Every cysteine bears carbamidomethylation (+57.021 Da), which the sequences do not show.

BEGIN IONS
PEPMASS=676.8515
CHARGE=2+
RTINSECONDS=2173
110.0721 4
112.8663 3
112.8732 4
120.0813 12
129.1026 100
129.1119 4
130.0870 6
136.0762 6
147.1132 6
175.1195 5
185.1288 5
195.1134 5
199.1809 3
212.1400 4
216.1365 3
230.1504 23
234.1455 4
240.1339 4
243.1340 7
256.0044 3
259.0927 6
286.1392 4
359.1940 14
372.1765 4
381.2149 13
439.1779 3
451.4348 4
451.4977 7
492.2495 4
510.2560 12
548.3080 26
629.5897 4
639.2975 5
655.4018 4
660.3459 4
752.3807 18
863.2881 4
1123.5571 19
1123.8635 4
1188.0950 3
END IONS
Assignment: TKEQ[Deamidated]ILEEFSK, probability 99%
Theoretical neutral mass: 1351.6871 Da | Mass error: +1.0 ppm | Intensity explained: 66% | Bonds covered: 8 of 10 | From protein: Heterogeneous nuclear ribonucleoprotein Q (SYNCRIP, O60506) | Position in protein: 255-265 | Species: Homo sapiens | Measured neutral mass: 1351.688 Da | Stretches of unproven order: T1-K2, Q4-I5
Fragment annotation:
imm F: 120.0813
y(1)-H2O: 129.1026
y(1)-NH3: 130.0870
y(1): 147.1132
b(2)-H2O: 212.1400
y(2)-H2O: 216.1365
b(2): 230.1504
y(2): 234.1455
b(3): 359.1940
EQ[Deamidated]I internal: 372.1765
y(3): 381.2149
y(4)-H2O: 492.2495
y(4): 510.2560
y(5): 639.2975
y(6): 752.3807
y(9): 1123.5571

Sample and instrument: Taxon: Homo sapiens. The peptides result from digestion with trypsin. Tandem mass spectra were obtained by HCD.